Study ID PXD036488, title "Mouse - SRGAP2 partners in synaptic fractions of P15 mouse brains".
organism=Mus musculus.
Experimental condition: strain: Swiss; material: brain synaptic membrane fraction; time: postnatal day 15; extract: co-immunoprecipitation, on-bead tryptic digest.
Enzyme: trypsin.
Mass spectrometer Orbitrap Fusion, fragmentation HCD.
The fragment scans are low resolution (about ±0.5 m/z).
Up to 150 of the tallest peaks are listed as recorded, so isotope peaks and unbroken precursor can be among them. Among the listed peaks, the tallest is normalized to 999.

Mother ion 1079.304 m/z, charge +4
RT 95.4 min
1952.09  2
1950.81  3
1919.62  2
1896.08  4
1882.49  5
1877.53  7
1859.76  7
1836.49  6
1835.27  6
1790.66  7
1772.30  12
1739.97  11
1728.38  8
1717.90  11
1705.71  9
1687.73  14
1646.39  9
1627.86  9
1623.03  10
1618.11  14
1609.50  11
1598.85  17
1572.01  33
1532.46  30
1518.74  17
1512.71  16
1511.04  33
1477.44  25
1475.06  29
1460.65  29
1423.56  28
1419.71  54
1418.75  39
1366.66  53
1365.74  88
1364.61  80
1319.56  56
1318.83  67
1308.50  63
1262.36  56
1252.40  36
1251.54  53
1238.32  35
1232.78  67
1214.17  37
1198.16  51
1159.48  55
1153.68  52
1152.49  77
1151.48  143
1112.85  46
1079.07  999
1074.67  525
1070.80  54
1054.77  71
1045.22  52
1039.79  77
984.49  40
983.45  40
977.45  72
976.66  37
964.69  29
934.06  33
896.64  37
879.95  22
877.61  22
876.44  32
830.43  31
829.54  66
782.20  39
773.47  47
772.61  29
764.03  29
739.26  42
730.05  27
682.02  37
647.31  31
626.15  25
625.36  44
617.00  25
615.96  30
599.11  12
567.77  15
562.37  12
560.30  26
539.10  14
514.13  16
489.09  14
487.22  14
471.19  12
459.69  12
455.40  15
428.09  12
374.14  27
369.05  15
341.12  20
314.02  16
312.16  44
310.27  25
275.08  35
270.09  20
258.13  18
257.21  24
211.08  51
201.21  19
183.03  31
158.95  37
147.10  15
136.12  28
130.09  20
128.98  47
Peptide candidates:
- QSSGEKLMDGSEILSLLESARKPTEFIGGVSSTTQSWVQK as its M+3 isotope, 0.98
Backbone bonds with an ion: 13 of 39; Protein match: Band 4.1-like protein 3 (Epb41l3, Q9WV92); Organism: Mus musculus; Precursor neutral mass: 4313.187 Da (M+3 peak); Order not fixed by the main ion series: Q1-D9, G10-E12, S15-L16, E18-I27, G28-V30, T34-Q35, V38-Q39
Annotated peaks: y1 147.10 | y3 374.14 | y4 560.30 | y5 647.31 | y7 876.44 | y8 977.45 | y10 1151.48 | y13 1364.61 | y23++ 1262.36 | y24++ 1318.83 | y26++ 1418.75 | y31+++ 1112.85 | b12++ 625.36 | b36+++ 1251.54 | y1-H2O 128.98 | y14-NH3 1460.65 | b5-H2O 471.19 | b16-H2O++ 829.54 | y38+++ or y25-H2O++ 1365.74 | immonium W 158.95 | y10 iso1 1152.49